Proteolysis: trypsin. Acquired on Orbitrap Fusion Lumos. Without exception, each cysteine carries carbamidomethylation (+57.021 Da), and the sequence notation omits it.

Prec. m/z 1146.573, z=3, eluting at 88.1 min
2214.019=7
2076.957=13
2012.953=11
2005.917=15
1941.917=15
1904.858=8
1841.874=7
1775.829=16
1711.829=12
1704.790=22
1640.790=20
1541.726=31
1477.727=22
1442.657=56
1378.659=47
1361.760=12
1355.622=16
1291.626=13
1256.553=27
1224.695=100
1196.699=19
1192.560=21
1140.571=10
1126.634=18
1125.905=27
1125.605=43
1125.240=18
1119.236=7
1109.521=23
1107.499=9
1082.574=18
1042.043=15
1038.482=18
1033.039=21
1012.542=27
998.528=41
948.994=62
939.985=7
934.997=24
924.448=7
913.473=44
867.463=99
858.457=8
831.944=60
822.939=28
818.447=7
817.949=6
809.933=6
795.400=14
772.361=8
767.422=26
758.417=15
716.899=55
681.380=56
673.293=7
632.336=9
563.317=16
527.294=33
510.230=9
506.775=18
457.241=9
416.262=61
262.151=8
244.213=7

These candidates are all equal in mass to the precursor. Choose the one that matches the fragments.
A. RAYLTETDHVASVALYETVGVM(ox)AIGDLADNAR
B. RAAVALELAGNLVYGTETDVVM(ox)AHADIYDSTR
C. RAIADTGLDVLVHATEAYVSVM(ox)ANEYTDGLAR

Pick C, RAIADTGLDVLVHATEAYVSVM(ox)ANEYTDGLAR. Match counts for b and y ions: 0 for A, 0 for B and 32 for C.

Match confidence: 99%
Fragment assignments: y4 at 416.262 | y6 at 632.336 | y7 at 795.400 | y8 at 924.448 | y9 at 1038.482 | y10 at 1109.521 | y11 at 1256.553 | y12 at 1355.622 | y13 at 1442.657 | y14 at 1541.726 | y15 at 1704.790 | y16 at 1775.829 | y17 at 1904.858 | y18 at 2005.917 | y19 at 2076.957 | y20 at 2214.019 | b5 at 527.294 | b9 at 913.473 | b9^2+ at 457.241 | b10 at 1012.542 | b10^2+ at 506.775 | b11^2+ at 563.317 | b12 at 1224.695 | b13 at 1361.760 | b13^2+ at 681.380 | b14^2+ at 716.899 | b15^2+ at 767.422 | b16^2+ at 831.944 | b17^2+ at 867.463 | b18^2+ at 948.994 | b19^2+ at 998.528 | b20^2+ at 1042.043 | y11-CH4SO at 1192.560 | y12-CH4SO at 1291.626 | y13-CH4SO at 1378.659 | y14-CH4SO at 1477.727 | y15-CH4SO at 1640.790 | y16-CH4SO at 1711.829 | y18-CH4SO at 1941.917 | y19-CH4SO at 2012.953 | b15-H2O^2+ at 758.417 | b16-H2O^2+ at 822.939 | b17-H2O^2+ at 858.457 | b18-H2O^2+ at 939.985 | b20-H2O^2+ at 1033.039 | b21-H2O^2+ at 1082.574 | a12 at 1196.699 | precursor-CH4SO^3+ at 1125.240 | precursor-H2O^3+ at 1140.571